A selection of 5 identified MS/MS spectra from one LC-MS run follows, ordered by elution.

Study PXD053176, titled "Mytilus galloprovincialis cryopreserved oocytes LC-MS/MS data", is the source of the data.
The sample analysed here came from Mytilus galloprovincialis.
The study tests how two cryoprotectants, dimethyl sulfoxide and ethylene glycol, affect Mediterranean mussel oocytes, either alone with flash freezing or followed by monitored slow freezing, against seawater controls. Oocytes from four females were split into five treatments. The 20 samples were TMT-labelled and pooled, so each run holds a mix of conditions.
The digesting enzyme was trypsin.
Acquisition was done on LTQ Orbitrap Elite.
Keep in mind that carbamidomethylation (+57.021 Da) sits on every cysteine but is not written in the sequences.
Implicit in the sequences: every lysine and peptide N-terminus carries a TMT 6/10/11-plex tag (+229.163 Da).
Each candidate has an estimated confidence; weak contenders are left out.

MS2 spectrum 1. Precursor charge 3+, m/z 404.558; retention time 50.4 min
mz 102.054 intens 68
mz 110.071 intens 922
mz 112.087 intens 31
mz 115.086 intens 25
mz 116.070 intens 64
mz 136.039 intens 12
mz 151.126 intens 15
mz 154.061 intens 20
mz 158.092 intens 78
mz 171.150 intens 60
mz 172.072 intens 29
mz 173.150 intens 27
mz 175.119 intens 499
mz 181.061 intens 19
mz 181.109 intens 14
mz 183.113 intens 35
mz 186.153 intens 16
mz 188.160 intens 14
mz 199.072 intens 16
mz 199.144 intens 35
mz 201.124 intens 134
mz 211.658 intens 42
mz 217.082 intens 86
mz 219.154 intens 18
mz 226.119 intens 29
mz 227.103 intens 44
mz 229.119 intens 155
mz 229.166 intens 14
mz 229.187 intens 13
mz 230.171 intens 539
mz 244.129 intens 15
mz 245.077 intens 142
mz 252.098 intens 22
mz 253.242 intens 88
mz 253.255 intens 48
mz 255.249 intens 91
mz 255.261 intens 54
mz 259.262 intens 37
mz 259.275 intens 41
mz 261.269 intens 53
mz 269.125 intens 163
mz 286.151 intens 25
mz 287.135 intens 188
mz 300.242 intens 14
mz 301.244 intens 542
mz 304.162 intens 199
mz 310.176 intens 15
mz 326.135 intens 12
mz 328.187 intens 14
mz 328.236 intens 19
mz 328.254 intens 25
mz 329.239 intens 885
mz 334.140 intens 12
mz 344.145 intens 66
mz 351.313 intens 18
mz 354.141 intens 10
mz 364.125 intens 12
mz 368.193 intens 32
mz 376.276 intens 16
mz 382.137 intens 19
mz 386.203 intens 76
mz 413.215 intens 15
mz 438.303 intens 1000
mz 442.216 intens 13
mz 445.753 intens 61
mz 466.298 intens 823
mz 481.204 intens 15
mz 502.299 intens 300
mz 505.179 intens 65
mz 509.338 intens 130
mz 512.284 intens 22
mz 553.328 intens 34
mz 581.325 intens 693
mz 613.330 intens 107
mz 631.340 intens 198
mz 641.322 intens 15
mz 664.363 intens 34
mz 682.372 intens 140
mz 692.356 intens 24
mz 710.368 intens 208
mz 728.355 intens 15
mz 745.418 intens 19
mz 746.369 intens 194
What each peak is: 175.119 is y1 +R, 304.162 is y2 +E, 502.299 is y4 +VV, 631.340 is y5 +E, 746.369 is y6 +D, 442.216 is y7^2+ +H, 329.239 is b1 +V, 466.298 is b2 +H, 581.325 is b3 +D, 710.368 is b4 +E, 158.092 is y1-NH3, 286.151 is y2-H2O, 287.135 is y2-NH3, 386.203 is y3-NH3, 613.330 is y5-H2O, 728.355 is y6-H2O, 692.356 is b4-H2O, 445.753 is b6-H2O^2+, 301.244 is a1, 438.303 is a2, 553.328 is a3, 682.372 is a4, 171.150 is internal VV-CO, 199.144 is internal VV, 201.124 is internal EV-CO, 217.082 is internal DE-CO, 229.119 is internal EV, 245.077 is internal DE, 310.176 is internal EVV-H2O, 326.135 is internal DEV-H2O, 328.187 is internal EVV, 344.145 is internal DEV, 364.125 is internal HDE-H2O, 382.137 is internal HDE, 481.204 is internal HDEV, 102.054 is immonium E, 110.071 is immonium H, 112.087 is immonium R-NH3, 230.171 is whole tag
Proposed peptide: VHDEVVER
ID confidence: 99%
PTMs: only the fixed ones | Matched intensity: 85% | Backbone bonds with an ion: 6 of 7

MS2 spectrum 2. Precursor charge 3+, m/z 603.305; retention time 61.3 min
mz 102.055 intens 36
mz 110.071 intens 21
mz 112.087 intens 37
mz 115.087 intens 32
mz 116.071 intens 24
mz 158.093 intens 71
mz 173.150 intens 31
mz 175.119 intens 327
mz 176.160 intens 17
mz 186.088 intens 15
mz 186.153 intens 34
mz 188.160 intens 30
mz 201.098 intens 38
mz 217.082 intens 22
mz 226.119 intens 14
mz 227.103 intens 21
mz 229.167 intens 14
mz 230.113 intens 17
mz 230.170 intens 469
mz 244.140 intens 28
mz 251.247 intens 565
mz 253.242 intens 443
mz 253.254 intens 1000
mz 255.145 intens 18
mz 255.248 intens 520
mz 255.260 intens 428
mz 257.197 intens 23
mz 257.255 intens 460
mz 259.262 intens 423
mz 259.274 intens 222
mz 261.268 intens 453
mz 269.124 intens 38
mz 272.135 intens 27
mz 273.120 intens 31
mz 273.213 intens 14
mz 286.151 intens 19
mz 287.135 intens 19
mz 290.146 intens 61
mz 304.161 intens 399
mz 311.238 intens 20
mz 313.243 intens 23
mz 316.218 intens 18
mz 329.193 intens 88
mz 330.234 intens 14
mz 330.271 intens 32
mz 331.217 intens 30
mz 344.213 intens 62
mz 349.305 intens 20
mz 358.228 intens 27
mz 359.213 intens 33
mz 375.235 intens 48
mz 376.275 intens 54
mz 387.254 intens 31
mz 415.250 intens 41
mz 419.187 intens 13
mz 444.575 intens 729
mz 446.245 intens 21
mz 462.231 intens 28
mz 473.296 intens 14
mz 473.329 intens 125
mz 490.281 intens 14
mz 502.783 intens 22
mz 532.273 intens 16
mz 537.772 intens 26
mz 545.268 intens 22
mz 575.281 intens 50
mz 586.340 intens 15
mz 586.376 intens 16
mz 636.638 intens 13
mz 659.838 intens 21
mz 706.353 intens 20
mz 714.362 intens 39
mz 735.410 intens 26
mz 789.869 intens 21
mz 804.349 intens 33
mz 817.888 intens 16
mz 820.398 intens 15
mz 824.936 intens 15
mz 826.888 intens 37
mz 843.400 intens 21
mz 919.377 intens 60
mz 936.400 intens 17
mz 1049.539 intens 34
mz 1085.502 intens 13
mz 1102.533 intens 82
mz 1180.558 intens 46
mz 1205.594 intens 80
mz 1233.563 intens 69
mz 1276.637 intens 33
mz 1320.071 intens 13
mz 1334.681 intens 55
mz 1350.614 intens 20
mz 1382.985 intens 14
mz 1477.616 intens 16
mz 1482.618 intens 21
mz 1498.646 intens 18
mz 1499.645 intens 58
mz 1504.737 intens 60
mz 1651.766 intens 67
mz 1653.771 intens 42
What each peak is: 175.119 is y1 +R, 304.161 is y2 +E, 419.187 is y3 +D, 532.273 is y4 +L, 502.783 is y6^2+ +DK, 344.213 is b1 +N, 415.250 is b2 +A, 575.281 is b3 +C, 804.349 is b5 +ND, 919.377 is b6 +D, 1276.637 is b7 +K, 1504.737 is b9 +LD, 158.093 is y1-NH3, 286.151 is y2-H2O, 287.135 is y2-NH3, 316.218 is a1, 387.254 is a2, 102.055 is immonium E, 112.087 is immonium R-NH3, 230.170 is whole tag
Proposed peptide: NACNDDKLDER
ID confidence: 90%
PTMs: only the fixed ones | Matched intensity: 20% | Backbone bonds with an ion: 9 of 10 | Taxon: Mytilus galloprovincialis

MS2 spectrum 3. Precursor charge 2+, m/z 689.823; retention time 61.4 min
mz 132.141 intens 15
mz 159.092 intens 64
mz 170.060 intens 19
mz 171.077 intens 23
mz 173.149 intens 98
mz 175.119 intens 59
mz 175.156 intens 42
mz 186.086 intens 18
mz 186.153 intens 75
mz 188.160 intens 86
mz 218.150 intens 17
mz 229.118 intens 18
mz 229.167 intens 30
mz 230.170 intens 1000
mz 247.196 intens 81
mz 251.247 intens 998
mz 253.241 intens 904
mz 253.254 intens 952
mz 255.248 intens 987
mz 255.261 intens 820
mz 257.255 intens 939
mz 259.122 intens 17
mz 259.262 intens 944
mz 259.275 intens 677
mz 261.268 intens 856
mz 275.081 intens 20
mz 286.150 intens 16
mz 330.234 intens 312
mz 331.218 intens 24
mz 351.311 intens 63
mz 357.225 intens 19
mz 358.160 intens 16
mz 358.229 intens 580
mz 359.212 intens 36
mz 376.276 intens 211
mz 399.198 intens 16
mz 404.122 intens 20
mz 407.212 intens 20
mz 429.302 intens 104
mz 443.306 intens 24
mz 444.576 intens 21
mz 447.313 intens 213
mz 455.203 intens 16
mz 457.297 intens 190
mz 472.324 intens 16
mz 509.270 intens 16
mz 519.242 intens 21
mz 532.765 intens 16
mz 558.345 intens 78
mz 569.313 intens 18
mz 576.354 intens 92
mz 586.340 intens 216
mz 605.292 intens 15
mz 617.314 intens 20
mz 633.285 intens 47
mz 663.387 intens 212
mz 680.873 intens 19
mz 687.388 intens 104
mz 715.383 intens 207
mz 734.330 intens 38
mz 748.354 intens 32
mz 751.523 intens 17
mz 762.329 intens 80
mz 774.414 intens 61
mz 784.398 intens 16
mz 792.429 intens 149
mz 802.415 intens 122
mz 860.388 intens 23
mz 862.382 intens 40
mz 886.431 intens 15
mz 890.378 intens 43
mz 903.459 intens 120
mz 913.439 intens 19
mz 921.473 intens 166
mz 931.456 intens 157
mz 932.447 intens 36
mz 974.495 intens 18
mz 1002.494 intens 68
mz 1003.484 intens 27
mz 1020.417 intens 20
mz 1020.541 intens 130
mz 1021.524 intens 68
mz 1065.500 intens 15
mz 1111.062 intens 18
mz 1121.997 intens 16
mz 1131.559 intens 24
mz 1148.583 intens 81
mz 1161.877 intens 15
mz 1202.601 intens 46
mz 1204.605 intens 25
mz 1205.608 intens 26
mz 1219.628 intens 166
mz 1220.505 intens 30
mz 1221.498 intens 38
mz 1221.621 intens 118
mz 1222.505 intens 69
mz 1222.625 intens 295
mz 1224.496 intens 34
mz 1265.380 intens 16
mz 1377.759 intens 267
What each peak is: 175.119 is y1 +R, 617.314 is y4 +QWQ, 860.388 is y6 +NE, 1020.417 is y7 +C, 359.212 is b1 +E, 519.242 is b2 +C, 633.285 is b3 +N, 762.329 is b4 +E, 890.378 is b5 +Q, 286.150 is y2-NH3, 331.218 is a1, 605.292 is a3, 734.330 is a4, 159.092 is immonium W, 230.170 is whole tag
Proposed peptide: ECNEQWQR
ID confidence: 90%
PTMs: only the fixed ones | Matched intensity: 10% | Backbone bonds with an ion: 6 of 7 | Taxon: Mytilus galloprovincialis
Likely co-fragmented peptide: QVEESEAK [z=2] - 376.276 is y1, 447.313 is y2, 457.297 is b2, 576.354 is y3, 586.340 is b3, 663.387 is y4, 715.383 is b4, 792.429 is y5, 802.415 is b5, 921.473 is y6, 931.456 is b6, 1002.494 is b7, 1020.541 is y7

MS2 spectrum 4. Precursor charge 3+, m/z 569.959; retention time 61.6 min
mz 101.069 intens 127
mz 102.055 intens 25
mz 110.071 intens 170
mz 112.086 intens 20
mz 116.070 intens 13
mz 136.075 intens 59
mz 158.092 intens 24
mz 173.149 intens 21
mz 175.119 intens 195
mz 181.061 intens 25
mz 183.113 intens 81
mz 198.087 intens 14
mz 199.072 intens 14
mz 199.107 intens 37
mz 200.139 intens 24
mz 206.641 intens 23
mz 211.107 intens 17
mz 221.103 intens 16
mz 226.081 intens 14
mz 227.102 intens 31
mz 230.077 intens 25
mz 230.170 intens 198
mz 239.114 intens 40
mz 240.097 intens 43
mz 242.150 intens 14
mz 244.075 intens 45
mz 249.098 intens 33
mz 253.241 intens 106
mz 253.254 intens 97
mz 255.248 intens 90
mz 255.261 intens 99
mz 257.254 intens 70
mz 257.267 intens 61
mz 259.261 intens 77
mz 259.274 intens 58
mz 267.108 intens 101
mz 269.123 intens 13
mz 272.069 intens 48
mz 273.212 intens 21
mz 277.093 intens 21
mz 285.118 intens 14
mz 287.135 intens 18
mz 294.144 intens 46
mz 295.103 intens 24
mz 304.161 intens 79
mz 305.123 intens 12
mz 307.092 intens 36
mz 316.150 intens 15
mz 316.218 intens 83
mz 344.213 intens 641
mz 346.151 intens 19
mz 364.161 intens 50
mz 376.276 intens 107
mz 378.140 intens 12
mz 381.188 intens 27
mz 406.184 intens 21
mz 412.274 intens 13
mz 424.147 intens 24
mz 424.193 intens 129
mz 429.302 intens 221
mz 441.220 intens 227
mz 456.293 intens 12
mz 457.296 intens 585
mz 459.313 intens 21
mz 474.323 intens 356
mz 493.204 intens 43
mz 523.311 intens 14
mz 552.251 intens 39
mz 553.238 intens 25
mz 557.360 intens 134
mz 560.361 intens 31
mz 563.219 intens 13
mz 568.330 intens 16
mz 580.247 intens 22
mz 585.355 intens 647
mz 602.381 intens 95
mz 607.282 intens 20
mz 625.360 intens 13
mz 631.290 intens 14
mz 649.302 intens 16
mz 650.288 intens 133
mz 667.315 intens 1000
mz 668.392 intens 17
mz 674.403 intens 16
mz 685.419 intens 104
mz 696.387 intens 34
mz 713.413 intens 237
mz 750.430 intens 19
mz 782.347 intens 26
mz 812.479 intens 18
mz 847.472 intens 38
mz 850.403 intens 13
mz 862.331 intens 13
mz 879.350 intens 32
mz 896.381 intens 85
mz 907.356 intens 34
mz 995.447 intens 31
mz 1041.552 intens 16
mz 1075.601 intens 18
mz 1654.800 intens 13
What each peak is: 175.119 is y1 +R, 304.161 is y2 +E, 441.220 is y3 +H, 667.315 is y5 +PE, 782.347 is y6 +D, 896.381 is y7 +N, 995.447 is y8 +V, 344.213 is b1 +N, 457.296 is b2 +L, 585.355 is b3 +Q, 713.413 is b4 +Q, 812.479 is b5 +V, 1041.552 is b7 +ND, 158.092 is y1-NH3, 287.135 is y2-NH3, 424.193 is y3-NH3, 552.251 is y4-H2O, 553.238 is y4-NH3, 649.302 is y5-H2O, 650.288 is y5-NH3, 879.350 is y7-NH3, 568.330 is b3-NH3, 696.387 is b4-NH3, 316.218 is a1, 429.302 is a2, 557.360 is a3, 685.419 is a4, 199.107 is internal PE-CO, 227.102 is internal PE, 230.077 is internal ND, 239.114 is internal EH-CO, 242.150 is internal LQ, 249.098 is internal EH-H2O, 267.108 is internal EH, 346.151 is internal PEH-H2O, 364.161 is internal PEH, 493.204 is internal PEHE, 101.069 is immonium Q, 102.055 is immonium E, 110.071 is immonium H, 112.086 is immonium R-NH3, 230.170 is whole tag
Proposed peptide: NLQQVNDPEHER
ID confidence: 99%
PTMs: only the fixed ones | Matched intensity: 71% | Backbone bonds with an ion: 10 of 11 | Taxon: Mytilus galloprovincialis

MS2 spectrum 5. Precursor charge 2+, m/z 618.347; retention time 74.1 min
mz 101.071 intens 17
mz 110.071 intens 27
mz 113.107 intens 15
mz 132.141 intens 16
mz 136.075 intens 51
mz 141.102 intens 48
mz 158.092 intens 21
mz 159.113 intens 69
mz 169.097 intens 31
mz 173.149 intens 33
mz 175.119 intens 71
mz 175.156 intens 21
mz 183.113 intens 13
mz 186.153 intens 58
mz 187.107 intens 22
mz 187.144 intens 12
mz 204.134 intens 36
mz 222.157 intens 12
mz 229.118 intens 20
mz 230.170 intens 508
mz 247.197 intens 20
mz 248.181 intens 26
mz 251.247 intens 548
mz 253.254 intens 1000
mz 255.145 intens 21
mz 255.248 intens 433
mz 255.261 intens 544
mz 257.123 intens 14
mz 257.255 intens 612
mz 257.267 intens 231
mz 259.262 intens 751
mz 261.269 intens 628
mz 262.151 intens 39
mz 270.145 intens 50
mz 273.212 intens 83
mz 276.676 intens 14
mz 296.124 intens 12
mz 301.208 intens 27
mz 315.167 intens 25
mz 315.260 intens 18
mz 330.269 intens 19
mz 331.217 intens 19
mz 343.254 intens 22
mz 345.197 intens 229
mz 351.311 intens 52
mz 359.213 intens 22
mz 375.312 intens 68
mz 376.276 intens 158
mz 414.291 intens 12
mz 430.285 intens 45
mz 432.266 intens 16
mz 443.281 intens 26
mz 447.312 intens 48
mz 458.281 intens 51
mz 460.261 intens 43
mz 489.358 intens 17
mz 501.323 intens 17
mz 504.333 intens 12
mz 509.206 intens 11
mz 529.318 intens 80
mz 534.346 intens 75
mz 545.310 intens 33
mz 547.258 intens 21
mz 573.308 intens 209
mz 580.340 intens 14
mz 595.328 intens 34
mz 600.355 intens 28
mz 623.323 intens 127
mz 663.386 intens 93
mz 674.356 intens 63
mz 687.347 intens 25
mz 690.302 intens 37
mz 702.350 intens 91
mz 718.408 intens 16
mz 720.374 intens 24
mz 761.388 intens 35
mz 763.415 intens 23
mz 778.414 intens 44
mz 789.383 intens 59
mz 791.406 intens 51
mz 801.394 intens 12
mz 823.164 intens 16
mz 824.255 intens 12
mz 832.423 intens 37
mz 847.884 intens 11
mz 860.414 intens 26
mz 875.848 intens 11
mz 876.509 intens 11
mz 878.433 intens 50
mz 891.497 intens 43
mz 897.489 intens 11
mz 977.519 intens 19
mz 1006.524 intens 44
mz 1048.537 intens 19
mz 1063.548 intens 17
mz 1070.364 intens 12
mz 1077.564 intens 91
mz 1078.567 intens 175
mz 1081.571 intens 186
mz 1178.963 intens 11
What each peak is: 376.276 is y1 +K, 447.312 is y2 +A, 534.346 is y3 +S, 663.386 is y4 +E, 778.414 is y5 +D, 891.497 is y6 +L, 345.197 is b1 +D, 458.281 is b2 +L, 573.308 is b3 +D, 702.350 is b4 +E, 789.383 is b5 +S, 860.414 is b6 +A, 761.388 is y5-NH3, 430.285 is a2, 545.310 is a3, 674.356 is a4, 832.423 is a6, 230.170 is whole tag
Proposed peptide: DLDESAK
ID confidence: 90%
PTMs: only the fixed ones | Matched intensity: 20% | Backbone bonds with an ion: 6 of 6 | Taxon: Mytilus galloprovincialis